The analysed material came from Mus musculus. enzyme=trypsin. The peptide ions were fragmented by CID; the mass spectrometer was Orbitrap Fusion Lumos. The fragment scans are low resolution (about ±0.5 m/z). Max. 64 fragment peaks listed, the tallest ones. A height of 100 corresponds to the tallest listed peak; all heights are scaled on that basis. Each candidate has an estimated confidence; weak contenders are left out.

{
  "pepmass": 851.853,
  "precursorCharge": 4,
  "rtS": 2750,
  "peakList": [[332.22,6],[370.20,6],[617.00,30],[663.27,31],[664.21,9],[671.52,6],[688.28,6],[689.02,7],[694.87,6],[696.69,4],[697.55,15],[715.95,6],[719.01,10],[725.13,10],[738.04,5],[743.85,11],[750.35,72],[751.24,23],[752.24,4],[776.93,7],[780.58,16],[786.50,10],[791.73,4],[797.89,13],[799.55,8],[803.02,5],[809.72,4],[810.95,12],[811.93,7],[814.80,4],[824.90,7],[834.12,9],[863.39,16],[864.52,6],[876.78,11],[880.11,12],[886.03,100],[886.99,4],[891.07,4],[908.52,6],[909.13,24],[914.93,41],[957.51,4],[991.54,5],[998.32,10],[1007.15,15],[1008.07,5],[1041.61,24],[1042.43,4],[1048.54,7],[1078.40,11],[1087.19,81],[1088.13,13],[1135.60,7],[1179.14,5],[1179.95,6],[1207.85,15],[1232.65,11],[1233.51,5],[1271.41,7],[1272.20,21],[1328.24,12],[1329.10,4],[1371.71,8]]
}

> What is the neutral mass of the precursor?
Taking the proton mass 1.00728 off the m/z and then multiplying by 4 gives 3403.383 Da.

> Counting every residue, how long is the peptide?
The peptide is 28 residues long.

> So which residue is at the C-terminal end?
R, that is, arginine.

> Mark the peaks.
mz,ion
663.27,y(6)
332.22,y(6)(2+)
750.35,y(7)
863.39,y(8)
991.54,y(9)
1048.54,y(10)
1232.65,y(12)
617.00,y(12)(2+)
697.55,b(10)(2+)
803.02,b(12)(2+)
1007.15,b(15)(2+)
1087.19,b(16)(2+)
725.13,b(16)(3+)
1179.14,b(18)(2+)
1328.24,b(21)(2+)
886.03,b(21)(3+)
1371.71,b(22)(2+)
914.93,b(22)(3+)
786.50,b(5) or b(18)(3+)
1078.40,b(16)-NH3(2+) or b(16)-H2O(2+)
1207.85,b(19)(2+) or y(21)(2+)
664.21,y(6) isotope
751.24,y(7) isotope
864.52,y(8) isotope
1233.51,y(12) isotope

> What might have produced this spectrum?
[TMT6plex]-HSC[Carbamidomethyl]GDGFC[Carbamidomethyl]SRPNM[Oxidation]C[Carbamidomethyl]TC[Carbamidomethyl]PSGQISPSC[Carbamidomethyl]GSR (99%)

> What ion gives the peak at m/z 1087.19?
mz=1087.19; ion=b(16)(2+); description=the first 16 residues (HSCGDGFCSRPNMCTC), charge 2+

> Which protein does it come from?
Fibrillin-1 (Fbn1, Q61554), residues 87 to 114.

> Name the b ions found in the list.
b10, b12, b15, b16, b18, b21 and b22.